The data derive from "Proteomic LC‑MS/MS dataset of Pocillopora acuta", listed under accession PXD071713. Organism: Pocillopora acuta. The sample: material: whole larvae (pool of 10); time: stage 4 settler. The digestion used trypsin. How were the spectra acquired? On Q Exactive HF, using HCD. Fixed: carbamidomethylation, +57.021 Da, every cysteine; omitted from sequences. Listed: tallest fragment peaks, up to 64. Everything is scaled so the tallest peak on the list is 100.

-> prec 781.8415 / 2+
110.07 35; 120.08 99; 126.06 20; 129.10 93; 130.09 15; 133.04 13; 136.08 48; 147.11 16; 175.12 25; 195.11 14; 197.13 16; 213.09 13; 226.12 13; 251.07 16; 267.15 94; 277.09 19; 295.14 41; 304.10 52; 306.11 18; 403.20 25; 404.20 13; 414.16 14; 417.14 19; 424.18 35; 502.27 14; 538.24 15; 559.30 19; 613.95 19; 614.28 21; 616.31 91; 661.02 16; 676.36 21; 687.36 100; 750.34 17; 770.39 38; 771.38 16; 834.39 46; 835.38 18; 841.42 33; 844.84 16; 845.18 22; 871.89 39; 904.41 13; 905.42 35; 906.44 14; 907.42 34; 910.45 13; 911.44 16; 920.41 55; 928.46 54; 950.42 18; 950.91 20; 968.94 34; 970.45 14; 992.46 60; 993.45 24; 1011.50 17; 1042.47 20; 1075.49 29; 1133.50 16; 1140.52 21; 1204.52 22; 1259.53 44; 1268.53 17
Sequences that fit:
  FFEM[+15.9949]SAM[+15.9949]AGGVNNR (confidence 99%)
Modifications: oxidation on M4 and oxidation on M7; Formula: C65H99N19O22S2; Calculated mass: 1561.6653 Da; Precursor mass error: +2.0 ppm; Cleavages seen: 11 of 13; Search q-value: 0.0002; Neutral mass: 1561.668 Da; Order taken from the database: none
Ions assigned: 120.08 is imm. F, 175.12 is y1, 267.15 is a2, 295.14 is b2, 306.11 is int M[+15.9949]SA, 403.20 is y3, 424.18 is b3, 502.27 is y4, 559.30 is y5, 616.31 is y6, 687.36 is y7, 770.39 is y8-CH4SO, 834.39 is y8, 841.42 is y9-CH4SO, 905.42 is y9, 928.46 is y10-CH4SO, 992.46 is y10, 1075.49 is y11-CH4SO, 1268.53 is y12